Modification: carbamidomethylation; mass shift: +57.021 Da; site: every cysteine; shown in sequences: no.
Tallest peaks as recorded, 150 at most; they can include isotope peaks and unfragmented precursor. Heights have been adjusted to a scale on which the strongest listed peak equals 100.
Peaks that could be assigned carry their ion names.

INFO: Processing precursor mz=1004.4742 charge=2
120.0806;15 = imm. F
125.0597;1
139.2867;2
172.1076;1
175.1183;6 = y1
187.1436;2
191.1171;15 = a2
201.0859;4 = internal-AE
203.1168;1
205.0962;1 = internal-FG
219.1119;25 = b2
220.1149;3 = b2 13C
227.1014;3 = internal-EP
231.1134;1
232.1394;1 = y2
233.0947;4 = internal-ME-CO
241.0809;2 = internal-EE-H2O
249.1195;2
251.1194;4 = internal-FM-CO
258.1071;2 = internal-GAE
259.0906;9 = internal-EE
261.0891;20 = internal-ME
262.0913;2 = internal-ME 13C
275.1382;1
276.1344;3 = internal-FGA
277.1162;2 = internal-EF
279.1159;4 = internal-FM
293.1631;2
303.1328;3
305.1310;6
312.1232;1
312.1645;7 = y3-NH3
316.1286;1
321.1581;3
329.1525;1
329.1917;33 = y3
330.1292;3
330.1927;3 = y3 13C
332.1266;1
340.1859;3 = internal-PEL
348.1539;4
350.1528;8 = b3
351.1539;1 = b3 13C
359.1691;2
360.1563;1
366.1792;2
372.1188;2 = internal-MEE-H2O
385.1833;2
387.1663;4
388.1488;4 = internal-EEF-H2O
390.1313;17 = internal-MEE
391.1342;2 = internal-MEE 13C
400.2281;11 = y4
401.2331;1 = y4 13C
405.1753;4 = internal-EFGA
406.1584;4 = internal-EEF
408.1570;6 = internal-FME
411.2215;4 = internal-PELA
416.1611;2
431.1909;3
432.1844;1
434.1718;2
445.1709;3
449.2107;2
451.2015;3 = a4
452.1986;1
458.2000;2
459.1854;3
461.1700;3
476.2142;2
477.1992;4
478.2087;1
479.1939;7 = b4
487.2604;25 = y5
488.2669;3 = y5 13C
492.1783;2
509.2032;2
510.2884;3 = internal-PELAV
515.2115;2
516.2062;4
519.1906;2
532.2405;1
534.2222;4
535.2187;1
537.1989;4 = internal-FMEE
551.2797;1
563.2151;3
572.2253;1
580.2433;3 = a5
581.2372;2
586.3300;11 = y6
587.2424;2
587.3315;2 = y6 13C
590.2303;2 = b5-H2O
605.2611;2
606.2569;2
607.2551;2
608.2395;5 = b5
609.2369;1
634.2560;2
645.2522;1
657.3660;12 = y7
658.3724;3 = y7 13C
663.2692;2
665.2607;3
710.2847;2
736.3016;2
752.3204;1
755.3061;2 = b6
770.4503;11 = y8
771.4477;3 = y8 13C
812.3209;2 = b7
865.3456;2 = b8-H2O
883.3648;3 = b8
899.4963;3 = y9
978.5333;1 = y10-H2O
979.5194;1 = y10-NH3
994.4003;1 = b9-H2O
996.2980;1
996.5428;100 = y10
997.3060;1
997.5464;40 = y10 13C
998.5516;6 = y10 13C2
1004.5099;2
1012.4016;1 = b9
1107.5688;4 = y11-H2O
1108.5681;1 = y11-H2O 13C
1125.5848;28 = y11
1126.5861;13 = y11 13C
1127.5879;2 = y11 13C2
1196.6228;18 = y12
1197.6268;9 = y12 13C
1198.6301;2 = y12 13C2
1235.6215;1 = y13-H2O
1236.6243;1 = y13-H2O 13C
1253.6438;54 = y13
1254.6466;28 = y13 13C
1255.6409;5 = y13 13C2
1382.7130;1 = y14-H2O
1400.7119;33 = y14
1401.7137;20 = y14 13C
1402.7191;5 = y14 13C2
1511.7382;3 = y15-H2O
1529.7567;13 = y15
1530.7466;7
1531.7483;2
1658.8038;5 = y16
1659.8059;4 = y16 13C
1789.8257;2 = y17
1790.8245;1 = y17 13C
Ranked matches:
1) AFMEEFGAEPELAVSAPGR	0.99
PTMs: none
Precursor mass error: -3.4 ppm
Intensity explained: 85%
Protein: Galactokinase (Galk1, Q9R0N0)
Taxon: Mus musculus
Precursor neutral mass: 2006.934 Da

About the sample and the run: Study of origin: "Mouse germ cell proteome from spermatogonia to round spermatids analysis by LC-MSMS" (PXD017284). Derived from Mus musculus. Sample conditions: material: male germ cells; fraction: fraction 1. Proteolysis was carried out with trypsin. For these measurements the instrument was Q Exactive HF and fragmentation was done by HCD.